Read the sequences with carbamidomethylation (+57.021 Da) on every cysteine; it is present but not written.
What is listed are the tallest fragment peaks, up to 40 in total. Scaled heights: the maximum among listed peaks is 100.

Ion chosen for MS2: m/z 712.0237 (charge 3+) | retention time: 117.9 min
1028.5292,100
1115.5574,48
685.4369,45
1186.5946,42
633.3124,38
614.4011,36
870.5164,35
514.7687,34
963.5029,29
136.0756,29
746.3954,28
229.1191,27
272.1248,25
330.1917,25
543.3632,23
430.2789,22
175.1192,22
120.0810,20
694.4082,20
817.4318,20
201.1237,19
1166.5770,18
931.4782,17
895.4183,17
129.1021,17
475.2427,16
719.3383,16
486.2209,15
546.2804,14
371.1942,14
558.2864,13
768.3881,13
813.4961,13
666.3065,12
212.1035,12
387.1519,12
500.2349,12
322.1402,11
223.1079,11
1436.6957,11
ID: LDVDGVVSYASPNALSAYHR
Estimated confidence: secure
Runners-up: none found
Mods: none | Formula: C94H144N26O31 | Monoisotopic mass: 2133.0491 Da | Precursor mass error: +0.1 ppm | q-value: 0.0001 | Species: Mycobacterium tuberculosis | Observed mass: 2133.049 Da | Stretches of unproven order: L1-D2, V3-G5, S8-Y9, Y18-H19
Peak identities: 136.08 imm(Y); 175.12 y1; 201.12 a2; 212.10 PN internal; 229.12 b2; 272.12 VDG internal; 322.14 SYA internal; 371.19 VDGV internal; 387.15 DVDG internal; 475.24 y3; 500.23 b5; 514.77 y9^2+; 546.28 y4; 558.29 y10^2+; 633.31 y5; 746.40 y6; 768.39 y14^2+; 817.43 y7; 931.48 y8; 1028.53 y9; 1115.56 y10; 1186.59 y11; 1436.70 y13
Probably mixed in: AGDTVLIHSGTGGVGQAAIAIAR (3+), giving 430.28 y4; 543.36 y5; 614.40 y6; 685.44 y7; 813.50 y8; 870.52 y9; 1166.58 b13

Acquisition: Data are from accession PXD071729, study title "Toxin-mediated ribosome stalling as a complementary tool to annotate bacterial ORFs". Source organism: Mycobacterium tuberculosis H37Rv. Protease used: trypsin. Instrument: Orbitrap Eclipse.